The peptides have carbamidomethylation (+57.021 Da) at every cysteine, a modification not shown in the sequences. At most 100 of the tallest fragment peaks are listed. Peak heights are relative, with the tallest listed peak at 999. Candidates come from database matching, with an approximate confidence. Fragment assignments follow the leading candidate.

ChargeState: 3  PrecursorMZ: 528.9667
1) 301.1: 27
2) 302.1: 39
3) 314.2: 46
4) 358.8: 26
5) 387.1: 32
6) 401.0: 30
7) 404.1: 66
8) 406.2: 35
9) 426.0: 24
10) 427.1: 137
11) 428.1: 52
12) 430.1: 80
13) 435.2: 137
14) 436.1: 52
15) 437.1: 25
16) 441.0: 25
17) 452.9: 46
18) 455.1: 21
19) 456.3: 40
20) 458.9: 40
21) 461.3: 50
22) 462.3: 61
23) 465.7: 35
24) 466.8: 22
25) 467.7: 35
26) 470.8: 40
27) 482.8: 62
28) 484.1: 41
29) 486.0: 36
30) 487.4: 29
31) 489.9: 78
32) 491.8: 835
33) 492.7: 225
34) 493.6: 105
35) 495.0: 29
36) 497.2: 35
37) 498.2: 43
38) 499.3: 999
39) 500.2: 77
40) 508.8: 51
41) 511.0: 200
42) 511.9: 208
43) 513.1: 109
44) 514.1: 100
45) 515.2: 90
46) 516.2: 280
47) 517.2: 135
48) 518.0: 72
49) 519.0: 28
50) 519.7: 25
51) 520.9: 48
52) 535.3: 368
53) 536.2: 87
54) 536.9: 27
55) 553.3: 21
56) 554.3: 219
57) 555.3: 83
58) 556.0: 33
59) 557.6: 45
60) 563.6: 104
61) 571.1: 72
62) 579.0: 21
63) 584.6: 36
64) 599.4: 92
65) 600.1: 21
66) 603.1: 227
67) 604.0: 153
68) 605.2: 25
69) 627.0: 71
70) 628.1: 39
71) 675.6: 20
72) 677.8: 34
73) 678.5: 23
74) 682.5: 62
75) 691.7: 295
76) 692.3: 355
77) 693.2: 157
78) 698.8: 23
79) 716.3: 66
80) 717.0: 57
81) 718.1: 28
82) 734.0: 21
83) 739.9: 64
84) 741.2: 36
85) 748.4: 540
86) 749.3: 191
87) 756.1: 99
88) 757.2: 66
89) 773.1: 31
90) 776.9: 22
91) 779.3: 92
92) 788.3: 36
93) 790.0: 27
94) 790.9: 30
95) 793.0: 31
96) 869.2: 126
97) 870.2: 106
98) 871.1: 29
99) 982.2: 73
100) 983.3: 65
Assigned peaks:
516.2	y6
603.1	y7
716.3	y8
401.0	b4
756.1	b7
869.2	b8
435.2	b8²⁺
491.8	b9²⁺
535.3	b10²⁺
563.6	b11²⁺
599.4	b12²⁺
692.3	b14²⁺
748.4	b15²⁺
Possible sequences:
* ITGEILEIISGANALA (prob. 99%)
Precursor error: +0.8 ppm; Explained intensity: 34%; Bonds covered: 9 of 15; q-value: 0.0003; Precursor neutral mass: 1583.878 Da; Residues the ladder does not order: I1-E4, I5-E7, N13-A14

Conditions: The proteins were cleaved with trypsin. The method of fragmentation was CID. Expect fragment mass errors of up to 0.5 m/z.